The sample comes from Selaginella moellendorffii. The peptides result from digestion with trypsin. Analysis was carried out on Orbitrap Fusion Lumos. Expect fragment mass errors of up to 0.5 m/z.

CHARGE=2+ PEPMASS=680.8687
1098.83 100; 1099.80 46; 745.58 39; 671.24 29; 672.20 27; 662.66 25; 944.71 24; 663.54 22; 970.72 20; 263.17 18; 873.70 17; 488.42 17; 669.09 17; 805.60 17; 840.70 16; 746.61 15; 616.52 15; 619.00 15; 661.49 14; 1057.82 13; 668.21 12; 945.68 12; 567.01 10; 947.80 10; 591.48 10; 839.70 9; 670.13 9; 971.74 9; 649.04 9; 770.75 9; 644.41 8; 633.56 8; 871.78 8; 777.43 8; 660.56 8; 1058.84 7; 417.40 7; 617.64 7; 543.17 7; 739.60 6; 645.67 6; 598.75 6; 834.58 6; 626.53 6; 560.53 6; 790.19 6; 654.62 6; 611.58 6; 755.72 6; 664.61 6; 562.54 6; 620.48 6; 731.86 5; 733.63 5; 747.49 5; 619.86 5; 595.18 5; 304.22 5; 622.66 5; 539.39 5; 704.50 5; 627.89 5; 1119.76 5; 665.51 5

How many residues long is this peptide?
13 residues.

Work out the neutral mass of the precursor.
Applying (m/z − 1.00728) × 2 yields 1359.723 Da.

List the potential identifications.
GM[+15.9949]VLAKPGSIQPF
Certainty: near certain, 99%

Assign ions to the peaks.
y(2) = 263.17, b(3) = 304.22, b(4) = 417.40, b(5) = 488.42, y(5) = 591.48, b(6) = 616.52, b(6) M+1 = 617.64, y(7) = 745.58, y(7) M+1 = 746.61, b(9)-H2O = 839.70, y(8) = 873.70, y(9) = 944.71, y(9) M+1 = 945.68, b(10) = 970.72, b(10) M+1 = 971.74, y(10) = 1057.82, y(10) M+1 = 1058.84, b(11) = 1098.83, b(11) M+1 = 1099.80

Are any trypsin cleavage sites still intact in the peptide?
There are none.

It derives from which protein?
Elongation factor Tu (SELMODRAFT_236411, D8T8L9), residues 296 to 308; number of other genes with the same peptide: 1.